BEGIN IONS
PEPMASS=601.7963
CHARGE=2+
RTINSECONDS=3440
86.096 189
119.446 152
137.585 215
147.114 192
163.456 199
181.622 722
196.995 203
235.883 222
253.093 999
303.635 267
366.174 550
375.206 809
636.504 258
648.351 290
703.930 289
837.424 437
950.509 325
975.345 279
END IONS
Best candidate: DHIFSVEPMK
How sure: likely, 80%
Neutral mass: 1201.578 Da
Peak identities: 253.093: b2, 375.206: y3, 366.174: b3, 837.424: y7, 950.509: y8, 147.114: y1, 86.096: imm. L/I

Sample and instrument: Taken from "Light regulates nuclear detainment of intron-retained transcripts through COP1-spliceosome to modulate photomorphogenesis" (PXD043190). Species of origin: Arabidopsis thaliana. Recorded for this sample: genotype: DCS1 overexpression (YFP tag); treatment: immunoprecipitation bait DCS1 (YFP tag). Proteolysis: trypsin. The mass spectrometer used was Orbitrap Fusion, with HCD as the fragmentation method.